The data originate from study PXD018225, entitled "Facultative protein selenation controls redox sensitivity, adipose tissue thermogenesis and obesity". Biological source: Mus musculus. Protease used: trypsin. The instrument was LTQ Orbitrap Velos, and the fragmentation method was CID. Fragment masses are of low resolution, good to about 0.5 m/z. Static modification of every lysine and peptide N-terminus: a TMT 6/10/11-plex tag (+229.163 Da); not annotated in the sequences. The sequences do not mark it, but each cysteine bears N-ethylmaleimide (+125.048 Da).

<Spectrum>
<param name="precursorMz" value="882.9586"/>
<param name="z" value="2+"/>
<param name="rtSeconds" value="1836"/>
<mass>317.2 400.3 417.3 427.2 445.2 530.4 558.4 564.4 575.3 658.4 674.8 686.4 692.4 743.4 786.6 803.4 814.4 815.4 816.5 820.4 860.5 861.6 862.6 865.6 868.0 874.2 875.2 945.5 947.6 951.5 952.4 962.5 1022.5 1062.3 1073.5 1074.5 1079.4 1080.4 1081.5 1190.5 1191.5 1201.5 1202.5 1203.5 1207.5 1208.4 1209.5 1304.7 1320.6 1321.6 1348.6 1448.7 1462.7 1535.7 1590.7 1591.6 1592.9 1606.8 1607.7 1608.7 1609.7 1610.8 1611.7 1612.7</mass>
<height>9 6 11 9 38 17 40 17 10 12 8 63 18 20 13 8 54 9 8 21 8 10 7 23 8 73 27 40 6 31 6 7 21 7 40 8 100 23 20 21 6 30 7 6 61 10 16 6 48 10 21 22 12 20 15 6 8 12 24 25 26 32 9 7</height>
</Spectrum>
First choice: SQLQGAMQQFNQR
Confidence in the match: confident
Modified residues: only the fixed ones
Chemical formula: C71[13C]4H122N23[15N]O23S
Calculated monoisotopic mass: 1763.8940 Da
Precursor error: +4.9 ppm
Cleavages seen: 12 of 12
Protein: E3 ubiquitin-protein ligase Itchy (Itch, Q8C863)
Species: Mus musculus
Observed mass: 1763.903 Da
Order taken from the database: none
Fragment ions:
| m/z | ion |
|---|---|
| 317.2 | b1+ |
| 400.3 | y3-NH3+ |
| 417.3 | a2+ or y3+ |
| 427.2 | b2-H2O+ |
| 445.2 | b2+ |
| 530.4 | a3+ |
| 558.4 | b3+ |
| 564.4 | y4+ |
| 658.4 | a4+ |
| 686.4 | b4+ |
| 692.4 | y5+ |
| 743.4 | b5+ |
| 803.4 | y6-NH3+ |
| 814.4 | b6+ |
| 815.4 | b6+ isotope |
| 820.4 | y6+ |
| 874.2 | precursor-H2O++ |
| 945.5 | b7+ |
| 951.5 | y7+ |
| 952.4 | y7+ isotope |
| 1022.5 | y8+ |
| 1062.3 | y9-NH3+ |
| 1073.5 | b8+ |
| 1074.5 | b8+ isotope |
| 1079.4 | y9+ |
| 1080.4 | y9+ isotope |
| 1190.5 | y10-NH3+ |
| 1191.5 | y10-NH3+ isotope |
| 1201.5 | b9+ |
| 1202.5 | b9+ isotope |
| 1207.5 | y10+ |
| 1208.4 | y10+ isotope |
| 1320.6 | y11+ |
| 1321.6 | y11+ isotope |
| 1348.6 | b10+ |
| 1448.7 | y12+ |
| 1462.7 | b11+ |
| 1590.7 | b12+ |
| 1591.6 | b12+ isotope |